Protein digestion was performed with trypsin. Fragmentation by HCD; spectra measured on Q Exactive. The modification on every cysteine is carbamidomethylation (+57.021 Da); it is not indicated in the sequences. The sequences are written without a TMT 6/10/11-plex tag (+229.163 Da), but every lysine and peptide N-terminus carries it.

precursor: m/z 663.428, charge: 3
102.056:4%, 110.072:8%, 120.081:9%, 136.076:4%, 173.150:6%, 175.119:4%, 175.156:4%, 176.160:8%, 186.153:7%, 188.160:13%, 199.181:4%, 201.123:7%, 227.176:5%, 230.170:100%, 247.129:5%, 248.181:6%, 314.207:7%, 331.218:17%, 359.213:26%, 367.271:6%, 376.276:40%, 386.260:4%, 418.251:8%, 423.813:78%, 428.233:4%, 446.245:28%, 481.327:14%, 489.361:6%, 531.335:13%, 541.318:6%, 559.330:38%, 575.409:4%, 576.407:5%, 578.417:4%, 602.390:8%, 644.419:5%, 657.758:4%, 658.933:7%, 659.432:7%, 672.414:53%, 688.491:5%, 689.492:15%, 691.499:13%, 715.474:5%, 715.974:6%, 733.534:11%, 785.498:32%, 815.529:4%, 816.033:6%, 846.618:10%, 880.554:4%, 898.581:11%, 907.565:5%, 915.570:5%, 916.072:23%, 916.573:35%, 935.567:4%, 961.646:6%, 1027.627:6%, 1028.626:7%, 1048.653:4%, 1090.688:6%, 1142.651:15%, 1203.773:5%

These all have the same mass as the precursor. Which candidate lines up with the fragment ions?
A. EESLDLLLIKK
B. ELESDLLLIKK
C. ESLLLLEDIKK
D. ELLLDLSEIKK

Option C, ESLLLLEDIKK. Series b and y, matched ions: 8 for A, 8 for B, 21 for C and 8 for D.

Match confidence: 99%
Peak labels:
imm(E)	102.056
int. LL-CO	199.181
int. SL	201.123
int. LL	227.176
cleaved tag	230.170
int. SLL	314.207
a1	331.218
b1	359.213
y2^2	367.271
y1	376.276
a2	418.251
y3^2	423.813
b2-H2O	428.233
b2	446.245
y4^2	481.327
a3	531.335
b3-H2O	541.318
b3	559.330
y6^2	602.390
a4	644.419
y7^2	658.933
y7^2+i	659.432
b4	672.414
y8^2	715.474
y8^2+i	715.974
y2	733.534
b5	785.498
y10^2	815.529
y10^2+i	816.033
y3	846.618
b6	898.581
y4	961.646
b7	1027.627
b7+i	1028.626
y5	1090.688
b8	1142.651
y6	1203.773